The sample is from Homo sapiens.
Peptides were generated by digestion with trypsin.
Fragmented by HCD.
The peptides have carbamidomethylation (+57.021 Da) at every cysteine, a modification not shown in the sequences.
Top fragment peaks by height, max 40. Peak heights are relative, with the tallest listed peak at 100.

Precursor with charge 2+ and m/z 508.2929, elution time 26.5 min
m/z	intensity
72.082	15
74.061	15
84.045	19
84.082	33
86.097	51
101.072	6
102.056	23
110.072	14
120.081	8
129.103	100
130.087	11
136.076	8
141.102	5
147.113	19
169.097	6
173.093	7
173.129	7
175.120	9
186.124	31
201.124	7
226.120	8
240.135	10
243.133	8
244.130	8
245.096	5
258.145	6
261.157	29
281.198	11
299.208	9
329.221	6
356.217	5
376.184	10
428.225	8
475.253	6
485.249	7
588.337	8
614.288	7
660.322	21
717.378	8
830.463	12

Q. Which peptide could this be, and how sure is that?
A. GKLELVDNK 99%

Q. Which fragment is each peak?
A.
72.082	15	immonium V
74.061	15	?
84.045	19	immonium E-H2O
84.082	33	immonium K-NH3
86.097	51	immonium L/I
101.072	6	?
102.056	23	immonium E
110.072	14	?
120.081	8	?
129.103	100	y1-H2O
130.087	11	y1-NH3
136.076	8	?
141.102	5	?
147.113	19	y1
169.097	6	b2-NH3
173.093	7	?
173.129	7	?
175.120	9	?
186.124	31	b2
201.124	7	?
226.120	8	?
240.135	10	?
243.133	8	internal LE
244.130	8	y2-NH3
245.096	5	?
258.145	6	?
261.157	29	y2
281.198	11	b3-H2O
299.208	9	b3
329.221	6	?
356.217	5	internal LEL
376.184	10	y3
428.225	8	?
475.253	6	y4
485.249	7	?
588.337	8	y5
614.288	7	?
660.322	21	?
717.378	8	y6
830.463	12	y7

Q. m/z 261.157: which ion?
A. Peak m/z 261.157 -> y2: the last 2 residues (NK), charge 1+.

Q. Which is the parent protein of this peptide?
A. Serine/threonine-protein kinase PRP4 homolog (PRP4K, Q13523), residues 169 to 177.

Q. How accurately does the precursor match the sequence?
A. Expected m/z 508.2928; deviation +0.3 ppm.

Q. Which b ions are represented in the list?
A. b2 and b3.